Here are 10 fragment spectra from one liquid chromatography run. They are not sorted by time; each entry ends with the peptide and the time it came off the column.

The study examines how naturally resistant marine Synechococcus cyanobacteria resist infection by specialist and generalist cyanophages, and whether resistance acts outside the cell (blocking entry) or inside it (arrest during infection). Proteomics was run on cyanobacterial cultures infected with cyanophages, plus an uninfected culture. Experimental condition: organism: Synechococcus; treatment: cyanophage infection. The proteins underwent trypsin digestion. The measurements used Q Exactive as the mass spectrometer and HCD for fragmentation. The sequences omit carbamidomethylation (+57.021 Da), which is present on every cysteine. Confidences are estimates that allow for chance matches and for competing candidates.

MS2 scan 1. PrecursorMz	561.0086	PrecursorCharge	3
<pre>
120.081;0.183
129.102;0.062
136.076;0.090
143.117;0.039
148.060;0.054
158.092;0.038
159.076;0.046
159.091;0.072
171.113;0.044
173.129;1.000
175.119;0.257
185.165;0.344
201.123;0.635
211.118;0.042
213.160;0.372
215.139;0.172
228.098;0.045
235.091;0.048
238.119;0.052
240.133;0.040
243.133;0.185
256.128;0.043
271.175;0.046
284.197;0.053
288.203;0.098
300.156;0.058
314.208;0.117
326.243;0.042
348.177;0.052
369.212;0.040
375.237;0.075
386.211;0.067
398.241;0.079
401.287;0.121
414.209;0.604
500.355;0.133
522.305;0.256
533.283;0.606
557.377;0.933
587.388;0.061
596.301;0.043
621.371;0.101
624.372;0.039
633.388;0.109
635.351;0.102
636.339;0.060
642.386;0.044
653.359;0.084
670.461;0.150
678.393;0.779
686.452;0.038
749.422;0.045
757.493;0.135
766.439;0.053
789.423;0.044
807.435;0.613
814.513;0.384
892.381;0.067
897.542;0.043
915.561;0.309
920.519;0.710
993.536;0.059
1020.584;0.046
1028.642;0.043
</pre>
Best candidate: IVANPGTITGSIGVILR
Reliability: 99%
Fragment annotation: y1-NH3 = 158.092 | y1 = 175.119 | a2 = 185.165 | b2 = 213.160 | internal-PGT-H2O = 238.119 | internal-PGT = 256.128 | y2-NH3 = 271.175 | b3 = 284.197 | y2 = 288.203 | internal-VIL = 326.243 | internal-PGTI = 369.212 | b4 = 398.241 | y3 = 401.287 | y4 = 500.355 | y5 = 557.377 | y13-H2O^2 = 633.388 | b7-H2O = 635.351 | b7-NH3 = 636.339 | y13^2 = 642.386 | b7 = 653.359 | y6 = 670.461 | b8-NH3 = 749.422 | y7 = 757.493 | b8 = 766.439 | y8 = 814.513 | y9 = 915.561 | b11-H2O = 993.536 | y10 = 1028.642
Retention time: 204.6 min

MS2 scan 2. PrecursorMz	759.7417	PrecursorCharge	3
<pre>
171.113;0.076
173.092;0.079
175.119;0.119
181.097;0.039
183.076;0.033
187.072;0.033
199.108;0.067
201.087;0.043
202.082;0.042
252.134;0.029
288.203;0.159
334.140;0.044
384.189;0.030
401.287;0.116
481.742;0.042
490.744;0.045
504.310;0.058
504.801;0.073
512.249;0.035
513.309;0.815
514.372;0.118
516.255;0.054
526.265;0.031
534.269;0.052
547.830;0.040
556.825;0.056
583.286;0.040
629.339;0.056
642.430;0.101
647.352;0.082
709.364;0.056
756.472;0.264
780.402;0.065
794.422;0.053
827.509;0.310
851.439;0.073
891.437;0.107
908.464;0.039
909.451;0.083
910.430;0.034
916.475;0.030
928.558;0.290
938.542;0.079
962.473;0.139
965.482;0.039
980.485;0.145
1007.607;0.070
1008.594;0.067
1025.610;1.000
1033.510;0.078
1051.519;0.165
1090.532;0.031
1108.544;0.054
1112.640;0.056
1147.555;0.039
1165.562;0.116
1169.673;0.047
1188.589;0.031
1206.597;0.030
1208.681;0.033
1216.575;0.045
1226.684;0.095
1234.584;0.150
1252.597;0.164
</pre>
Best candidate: EAPVHLFDAAGGSPTANQLILR
Reliability: 99%
Fragment annotation: internal-PT-CO = 171.113 | a2 = 173.092 | y1 = 175.119 | internal-PT-H2O = 181.097 | b2-H2O = 183.076 | internal-DA = 187.072 | internal-PT = 199.108 | b2 = 201.087 | internal-GGS = 202.082 | y2 = 288.203 | internal-FDA = 334.140 | internal-PTAN = 384.189 | y3 = 401.287 | b9-H2O^2 = 481.742 | b9^2 = 490.744 | y9-NH3^2 = 504.801 | internal-PTANQ = 512.249 | y9^2 = 513.309 | y4 = 514.372 | b5-H2O = 516.255 | b10^2 = 526.265 | b5 = 534.269 | y10^2 = 556.825 | b12^2 = 583.286 | b6-H2O = 629.339 | y5 = 642.430 | b6 = 647.352 | internal-PVHLFD = 709.364 | y6 = 756.472 | b7 = 794.422 | y7 = 827.509 | b8-H2O = 891.437 | b8 = 909.451 | y8 = 928.558 | b9-H2O = 962.473 | b9 = 980.485 | y9-H2O = 1007.607 | y9 = 1025.610 | b10-H2O = 1033.510 | b10 = 1051.519 | b11-H2O = 1090.532 | b11 = 1108.544 | y10 = 1112.640 | b12-H2O = 1147.555 | b12 = 1165.562 | y11 = 1169.673 | y12-H2O = 1208.681 | y12 = 1226.684 | b13-H2O = 1234.584 | b13 = 1252.597
Retention time: 183.7 min

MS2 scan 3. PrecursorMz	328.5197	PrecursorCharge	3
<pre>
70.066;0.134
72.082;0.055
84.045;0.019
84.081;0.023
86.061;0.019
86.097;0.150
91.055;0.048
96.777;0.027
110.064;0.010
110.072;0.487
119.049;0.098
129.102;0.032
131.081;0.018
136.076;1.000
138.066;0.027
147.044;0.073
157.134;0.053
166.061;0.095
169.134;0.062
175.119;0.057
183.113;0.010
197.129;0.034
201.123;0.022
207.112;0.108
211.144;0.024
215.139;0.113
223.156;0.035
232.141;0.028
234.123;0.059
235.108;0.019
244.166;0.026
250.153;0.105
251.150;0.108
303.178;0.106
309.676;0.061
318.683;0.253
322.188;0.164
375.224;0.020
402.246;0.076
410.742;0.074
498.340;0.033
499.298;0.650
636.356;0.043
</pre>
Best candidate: YAIHPVAGR
Reliability: 99%
Fragment annotation: imm. P = 70.066 | imm. V = 72.082 | imm. L/I = 86.097 | imm. H = 110.072 | imm. Y = 136.076 | internal-PV-CO = 169.134 | y1 = 175.119 | internal-PV = 197.129 | a2 = 207.112 | internal-IH-CO = 223.156 | y2 = 232.141 | b4-H2O^2 = 234.123 | b2 = 235.108 | y5^2 = 250.153 | internal-IH = 251.150 | y3 = 303.178 | y6^2 = 318.683 | internal-AIH = 322.188 | y7^2 = 375.224 | y4 = 402.246 | y8^2 = 410.742 | y5 = 499.298 | y6 = 636.356
Retention time: 76.2 min

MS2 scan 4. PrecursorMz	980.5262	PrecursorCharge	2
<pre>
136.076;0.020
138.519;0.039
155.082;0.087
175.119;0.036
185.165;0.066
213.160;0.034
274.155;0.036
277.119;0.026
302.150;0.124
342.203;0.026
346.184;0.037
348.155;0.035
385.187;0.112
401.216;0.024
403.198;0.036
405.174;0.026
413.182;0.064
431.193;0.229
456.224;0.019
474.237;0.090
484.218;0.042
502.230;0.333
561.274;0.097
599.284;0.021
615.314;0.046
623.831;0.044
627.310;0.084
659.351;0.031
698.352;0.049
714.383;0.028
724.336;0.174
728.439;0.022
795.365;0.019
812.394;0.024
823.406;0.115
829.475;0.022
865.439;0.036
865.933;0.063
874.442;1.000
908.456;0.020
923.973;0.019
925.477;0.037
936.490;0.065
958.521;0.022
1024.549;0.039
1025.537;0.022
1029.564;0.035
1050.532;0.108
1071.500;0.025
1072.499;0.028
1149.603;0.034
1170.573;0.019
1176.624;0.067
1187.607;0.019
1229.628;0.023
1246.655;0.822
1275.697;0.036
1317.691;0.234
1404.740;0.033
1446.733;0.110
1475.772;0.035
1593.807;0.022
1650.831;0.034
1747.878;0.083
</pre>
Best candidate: LVPGFEAPVNLVYSQGNR
Reliability: 90%
Fragment annotation: imm. Y = 136.076 | internal-PG = 155.082 | y1 = 175.119 | a2 = 185.165 | b2 = 213.160 | internal-FE = 277.119 | internal-PGF = 302.150 | y3 = 346.184 | internal-FEA = 348.155 | internal-PGFE = 431.193 | internal-PGFEA = 502.230 | y5 = 561.274 | internal-PGFEAP = 599.284 | y11-NH3^2 = 615.314 | y11^2 = 623.831 | y12^2 = 659.351 | b7 = 714.383 | y6 = 724.336 | y7 = 823.406 | y16-H2O^2 = 865.439 | y16-NH3^2 = 865.933 | y16^2 = 874.442 | y17^2 = 923.973 | y8 = 936.490 | b10 = 1024.549 | y9 = 1050.532 | y10 = 1149.603 | y11-NH3 = 1229.628 | y11 = 1246.655 | y12 = 1317.691 | y13 = 1446.733 | y14 = 1593.807 | y15 = 1650.831 | y16 = 1747.878
Probable co-eluting peptide: ILDLM(+15.99)DAVDESIPEPER (2+), giving b3 = 342.203 | y3 = 401.216 | y5 = 627.310 | y9 = 1071.500
Retention time: 194.5 min

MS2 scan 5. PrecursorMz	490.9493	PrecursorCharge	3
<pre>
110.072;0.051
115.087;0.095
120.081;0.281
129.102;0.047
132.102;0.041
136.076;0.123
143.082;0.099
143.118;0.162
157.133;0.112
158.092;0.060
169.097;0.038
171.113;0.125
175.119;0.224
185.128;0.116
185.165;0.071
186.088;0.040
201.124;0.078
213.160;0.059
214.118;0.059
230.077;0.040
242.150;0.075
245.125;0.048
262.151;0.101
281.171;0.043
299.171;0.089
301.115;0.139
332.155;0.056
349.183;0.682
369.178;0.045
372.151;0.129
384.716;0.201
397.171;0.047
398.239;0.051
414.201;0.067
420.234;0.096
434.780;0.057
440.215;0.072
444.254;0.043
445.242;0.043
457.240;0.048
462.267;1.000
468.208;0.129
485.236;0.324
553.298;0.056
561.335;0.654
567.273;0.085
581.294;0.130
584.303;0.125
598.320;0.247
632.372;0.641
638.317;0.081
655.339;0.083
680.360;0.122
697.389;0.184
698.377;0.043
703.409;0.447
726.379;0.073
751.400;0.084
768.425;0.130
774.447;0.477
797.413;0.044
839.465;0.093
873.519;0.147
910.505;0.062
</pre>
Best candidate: IADNALVAAAVLSSR
Reliability: 99%
Fragment annotation: internal-AA-CO = 115.087 | internal-AA = 143.082 | internal-VA-CO = 143.118 | a2 = 157.133 | y1-NH3 = 158.092 | internal-VA = 171.113 | y1 = 175.119 | b2 = 185.128 | internal-LV-CO = 185.165 | internal-NA = 186.088 | internal-LS = 201.124 | internal-LV = 213.160 | internal-AAA = 214.118 | internal-DN = 230.077 | internal-VAA = 242.150 | y2-NH3 = 245.125 | y2 = 262.151 | y5^2 = 281.171 | internal-NAL = 299.171 | internal-ADN = 301.115 | y3-NH3 = 332.155 | y3 = 349.183 | internal-ADNA = 372.151 | b4-NH3 = 397.171 | internal-NALV = 398.239 | b4 = 414.201 | y4-H2O = 444.254 | y4-NH3 = 445.242 | a5 = 457.240 | y4 = 462.267 | b5-NH3 = 468.208 | b5 = 485.236 | y5 = 561.335 | b6-NH3 = 581.294 | b6 = 598.320 | y6 = 632.372 | b7-NH3 = 680.360 | b7 = 697.389 | y7 = 703.409 | b8-NH3 = 751.400 | b8 = 768.425 | y8 = 774.447 | b9 = 839.465 | y9 = 873.519 | b10 = 910.505
Retention time: 186.6 min

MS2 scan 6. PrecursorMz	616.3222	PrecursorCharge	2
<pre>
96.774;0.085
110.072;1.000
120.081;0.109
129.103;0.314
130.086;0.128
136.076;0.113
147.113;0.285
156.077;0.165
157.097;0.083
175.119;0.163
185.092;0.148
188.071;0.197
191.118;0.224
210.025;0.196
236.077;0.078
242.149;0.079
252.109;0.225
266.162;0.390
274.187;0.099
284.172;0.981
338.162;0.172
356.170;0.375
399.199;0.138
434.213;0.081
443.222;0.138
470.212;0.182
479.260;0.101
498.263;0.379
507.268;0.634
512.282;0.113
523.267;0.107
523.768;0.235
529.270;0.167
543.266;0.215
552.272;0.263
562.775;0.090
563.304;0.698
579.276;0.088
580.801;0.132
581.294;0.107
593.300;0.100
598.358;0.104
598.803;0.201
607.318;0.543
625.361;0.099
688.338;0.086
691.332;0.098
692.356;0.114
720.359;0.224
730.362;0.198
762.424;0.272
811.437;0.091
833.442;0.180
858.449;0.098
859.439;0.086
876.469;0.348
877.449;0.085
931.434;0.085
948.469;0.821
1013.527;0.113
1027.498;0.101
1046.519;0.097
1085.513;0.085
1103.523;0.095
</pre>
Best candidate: AFHNHLLDHK
Reliability: 99%
Fragment annotation: imm. H = 110.072 | imm. F = 120.081 | y1-H2O = 129.103 | y1-NH3 = 130.086 | y1 = 147.113 | a2 = 191.118 | internal-HN = 252.109 | y2-H2O = 266.162 | y2 = 284.172 | b3-H2O = 338.162 | b3 = 356.170 | y3 = 399.199 | b4 = 470.212 | internal-HLLD = 479.260 | y8-H2O^2 = 498.263 | y8^2 = 507.268 | y4 = 512.282 | b9^2 = 543.266 | y9^2 = 580.801 | prec-H2O^2 = 607.318 | y5 = 625.361 | b6 = 720.359 | y6 = 762.424 | b7 = 833.442 | y7-H2O = 858.449 | y7-NH3 = 859.439 | y7 = 876.469 | b8-NH3 = 931.434 | b8 = 948.469 | y8 = 1013.527
Retention time: 65.3 min

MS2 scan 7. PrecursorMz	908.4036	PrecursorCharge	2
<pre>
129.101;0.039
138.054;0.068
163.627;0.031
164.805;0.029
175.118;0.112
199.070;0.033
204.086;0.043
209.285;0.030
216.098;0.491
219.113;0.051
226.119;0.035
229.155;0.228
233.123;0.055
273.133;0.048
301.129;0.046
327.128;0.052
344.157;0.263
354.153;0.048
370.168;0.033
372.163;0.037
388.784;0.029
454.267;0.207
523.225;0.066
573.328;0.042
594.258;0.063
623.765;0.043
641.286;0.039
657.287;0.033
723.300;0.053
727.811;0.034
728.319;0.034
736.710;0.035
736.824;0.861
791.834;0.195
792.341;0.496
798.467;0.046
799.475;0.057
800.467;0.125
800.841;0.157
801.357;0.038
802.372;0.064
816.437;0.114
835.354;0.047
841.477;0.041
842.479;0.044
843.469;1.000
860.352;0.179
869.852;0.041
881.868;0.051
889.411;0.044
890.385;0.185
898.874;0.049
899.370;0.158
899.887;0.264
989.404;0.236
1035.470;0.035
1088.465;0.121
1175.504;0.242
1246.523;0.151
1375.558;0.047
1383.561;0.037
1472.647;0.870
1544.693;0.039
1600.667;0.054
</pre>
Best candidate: SQQPDASIEHEASTCR
Reliability: 99%
Fragment annotation: y1 = 175.118 | b2-NH3 = 199.070 | b2 = 216.098 | internal-QP = 226.119 | b3-NH3 = 327.128 | b3 = 344.157 | y4 = 523.225 | y5 = 594.258 | y6 = 723.300 | y13-H2O^2 = 727.811 | y13-NH3^2 = 728.319 | y13^2 = 736.824 | y14-H2O^2 = 791.834 | y14-NH3^2 = 792.341 | y14^2 = 800.841 | y7 = 860.352 | prec-NH3^2 = 899.887 | y8 = 989.404 | y12 = 1375.558 | y13 = 1472.647 | y14 = 1600.667
Retention time: 82.1 min

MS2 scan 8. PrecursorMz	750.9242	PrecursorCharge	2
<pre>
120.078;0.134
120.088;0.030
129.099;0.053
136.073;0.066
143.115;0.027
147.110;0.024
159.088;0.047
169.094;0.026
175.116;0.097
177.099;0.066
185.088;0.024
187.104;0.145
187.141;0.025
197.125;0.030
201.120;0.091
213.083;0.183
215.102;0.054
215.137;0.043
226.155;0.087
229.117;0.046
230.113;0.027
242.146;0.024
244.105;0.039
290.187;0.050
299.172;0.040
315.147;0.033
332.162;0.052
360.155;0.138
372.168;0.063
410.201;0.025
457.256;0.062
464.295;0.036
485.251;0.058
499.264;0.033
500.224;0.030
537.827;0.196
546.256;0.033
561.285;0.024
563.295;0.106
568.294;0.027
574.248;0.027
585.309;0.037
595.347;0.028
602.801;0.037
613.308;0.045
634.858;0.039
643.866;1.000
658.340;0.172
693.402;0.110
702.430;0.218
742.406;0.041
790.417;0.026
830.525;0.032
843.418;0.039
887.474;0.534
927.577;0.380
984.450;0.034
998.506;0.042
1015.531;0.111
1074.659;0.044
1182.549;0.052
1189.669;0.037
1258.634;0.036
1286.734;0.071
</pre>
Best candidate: DVPDFPKPGILFR
Reliability: 90%
Fragment annotation: imm. F = 120.078 | y1 = 175.116 | a2 = 187.104 | b2 = 215.102 | internal-PK = 226.155 | internal-PDF = 360.155 | y8^2 = 464.295 | y9^2 = 537.827 | a5 = 546.256 | b5 = 574.248 | y10^2 = 595.347 | y11-H2O^2 = 634.858 | y11^2 = 643.866 | y12^2 = 693.402 | y6 = 702.430 | prec-NH3^2 = 742.406 | y7 = 830.525 | y8 = 927.577 | y9 = 1074.659 | y10 = 1189.669 | y11 = 1286.734
Retention time: 188.9 min

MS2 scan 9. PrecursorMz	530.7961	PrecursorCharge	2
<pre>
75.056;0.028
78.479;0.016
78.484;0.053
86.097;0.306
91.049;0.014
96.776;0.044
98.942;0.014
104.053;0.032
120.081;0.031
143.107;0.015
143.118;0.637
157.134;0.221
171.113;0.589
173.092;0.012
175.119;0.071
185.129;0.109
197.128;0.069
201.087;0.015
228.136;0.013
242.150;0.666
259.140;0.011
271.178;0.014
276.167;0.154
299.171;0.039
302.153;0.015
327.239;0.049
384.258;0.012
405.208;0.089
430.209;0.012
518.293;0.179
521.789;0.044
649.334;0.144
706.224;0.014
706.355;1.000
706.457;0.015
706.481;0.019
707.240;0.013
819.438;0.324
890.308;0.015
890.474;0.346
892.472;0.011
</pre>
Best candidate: GIALGMIETR
Reliability: 99%
Fragment annotation: imm. L/I = 86.097 | imm. M = 104.053 | a2 = 143.118 | internal-IA-CO = 157.134 | b2 = 171.113 | y1 = 175.119 | internal-IA = 185.129 | b3 = 242.150 | y2-NH3 = 259.140 | y2 = 276.167 | internal-LGM = 302.153 | y3 = 405.208 | y4 = 518.293 | prec-H2O^2 = 521.789 | y5 = 649.334 | y6 = 706.355 | y7 = 819.438 | y8 = 890.474
Retention time: 153.7 min

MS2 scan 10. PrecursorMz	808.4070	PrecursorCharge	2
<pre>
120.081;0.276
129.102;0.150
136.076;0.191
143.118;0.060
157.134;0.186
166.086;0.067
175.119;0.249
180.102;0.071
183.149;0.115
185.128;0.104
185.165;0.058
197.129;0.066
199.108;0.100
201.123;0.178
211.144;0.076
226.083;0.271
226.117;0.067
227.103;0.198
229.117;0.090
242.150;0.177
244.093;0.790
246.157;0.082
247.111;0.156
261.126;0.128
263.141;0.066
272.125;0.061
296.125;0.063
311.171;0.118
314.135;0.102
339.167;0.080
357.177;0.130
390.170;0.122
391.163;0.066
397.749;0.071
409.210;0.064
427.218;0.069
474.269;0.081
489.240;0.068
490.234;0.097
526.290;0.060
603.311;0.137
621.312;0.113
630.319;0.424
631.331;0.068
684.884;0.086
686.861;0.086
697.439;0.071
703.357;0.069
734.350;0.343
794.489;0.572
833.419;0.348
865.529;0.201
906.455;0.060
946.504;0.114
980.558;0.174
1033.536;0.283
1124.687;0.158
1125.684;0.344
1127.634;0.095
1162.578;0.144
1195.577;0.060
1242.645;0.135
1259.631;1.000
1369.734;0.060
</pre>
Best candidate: ENLPESLVMEEVAR
Reliability: 99%
Fragment annotation: y1 = 175.119 | internal-LP-CO = 183.149 | internal-PE-CO = 199.108 | internal-SL = 201.123 | internal-LP = 211.144 | b2-H2O = 226.083 | internal-PE = 227.103 | internal-EV = 229.117 | b2 = 244.093 | y2 = 246.157 | internal-PES-H2O = 296.125 | internal-PES = 314.135 | b3-H2O = 339.167 | b3 = 357.177 | internal-LPES = 427.218 | y4 = 474.269 | internal-PESLV = 526.290 | y5 = 603.311 | y11-H2O^2 = 621.312 | y11^2 = 630.319 | y12^2 = 686.861 | y6 = 734.350 | y7 = 833.419 | y8 = 946.504 | y9 = 1033.536 | y10 = 1162.578 | y11 = 1259.631
Retention time: 191.6 min